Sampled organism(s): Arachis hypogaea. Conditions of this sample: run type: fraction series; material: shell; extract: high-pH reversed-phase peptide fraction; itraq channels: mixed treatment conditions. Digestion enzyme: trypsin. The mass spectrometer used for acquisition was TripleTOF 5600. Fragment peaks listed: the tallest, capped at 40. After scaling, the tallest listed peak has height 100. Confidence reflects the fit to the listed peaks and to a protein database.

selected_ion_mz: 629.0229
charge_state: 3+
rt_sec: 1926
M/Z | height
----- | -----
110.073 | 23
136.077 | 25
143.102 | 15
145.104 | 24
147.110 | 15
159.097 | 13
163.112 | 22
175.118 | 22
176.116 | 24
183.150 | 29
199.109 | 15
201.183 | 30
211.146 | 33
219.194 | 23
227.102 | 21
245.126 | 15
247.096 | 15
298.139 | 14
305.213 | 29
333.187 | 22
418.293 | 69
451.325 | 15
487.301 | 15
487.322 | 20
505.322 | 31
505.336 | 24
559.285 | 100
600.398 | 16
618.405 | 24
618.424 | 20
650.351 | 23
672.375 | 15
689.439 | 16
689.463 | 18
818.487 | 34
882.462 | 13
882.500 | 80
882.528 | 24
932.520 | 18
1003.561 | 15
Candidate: [iTRAQ8plex]-ISIAENAPLLPEASR 70%; else [iTRAQ8plex]-ISLAENAPLLPEASR 30%
Leucine and isoleucine cannot be told apart here.
Fragment assignments, assuming the first:
y5 559.285
y8 882.500
b1 418.293
b5 818.487
b2 505.322
whole tag 305.213
b3 618.405
y1 175.118
y3 333.187
int. PE 227.102
b2-H2O 487.322
b6 932.520
b4 689.439
b3-H2O 600.398
y2-NH3 245.126
b7 1003.561
y6 672.375
int. PEA 298.139